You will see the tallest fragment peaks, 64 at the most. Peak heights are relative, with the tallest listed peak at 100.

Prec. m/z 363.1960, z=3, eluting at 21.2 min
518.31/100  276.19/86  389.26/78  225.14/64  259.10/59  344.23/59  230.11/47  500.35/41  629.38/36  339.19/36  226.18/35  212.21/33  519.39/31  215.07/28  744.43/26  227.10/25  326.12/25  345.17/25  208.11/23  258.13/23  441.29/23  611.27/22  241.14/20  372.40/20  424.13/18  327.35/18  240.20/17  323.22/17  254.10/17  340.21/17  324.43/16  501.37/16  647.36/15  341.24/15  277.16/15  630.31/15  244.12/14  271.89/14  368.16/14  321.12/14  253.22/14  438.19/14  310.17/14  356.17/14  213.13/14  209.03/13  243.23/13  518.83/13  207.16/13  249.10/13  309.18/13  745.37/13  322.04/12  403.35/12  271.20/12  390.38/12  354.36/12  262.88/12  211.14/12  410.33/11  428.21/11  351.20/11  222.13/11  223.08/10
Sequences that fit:
- TKNPEEITR: 0.99
Modified residues: none; Chemical formula: C45H78N14O17; Error: -0.7 ppm; Matched intensity: 34%; Observed mass: 1086.566 Da; Order taken from the database: T1-K2, T8-R9
Peak annotations: 212.21: b2-H2O or b4-H2O++, 230.11: b2, 258.13: y2-H2O, 276.19: y2, 344.23: b3, 389.26: y3, 390.38: y3 13C, 441.29: b4, 518.31: y4, 647.36: y5, 744.43: y6, 745.37: y6 13C

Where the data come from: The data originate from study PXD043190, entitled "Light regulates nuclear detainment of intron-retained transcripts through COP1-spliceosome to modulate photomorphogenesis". Sample source (organism): Arabidopsis thaliana. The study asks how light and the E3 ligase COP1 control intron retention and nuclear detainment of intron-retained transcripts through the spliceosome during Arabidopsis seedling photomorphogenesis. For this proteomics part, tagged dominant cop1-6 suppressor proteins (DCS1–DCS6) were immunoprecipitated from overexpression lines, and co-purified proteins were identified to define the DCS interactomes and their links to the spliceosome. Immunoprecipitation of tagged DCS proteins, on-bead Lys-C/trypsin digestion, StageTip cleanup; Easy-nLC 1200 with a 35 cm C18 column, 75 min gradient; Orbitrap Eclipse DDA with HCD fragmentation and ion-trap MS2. The sample: genotype: DCS6 overexpression (YFP tag); treatment: immunoprecipitation bait DCS6 (YFP tag). The sample was digested using trypsin. Fragmentation used: HCD. Fragments were measured at unit resolution, so match them within 0.5 m/z.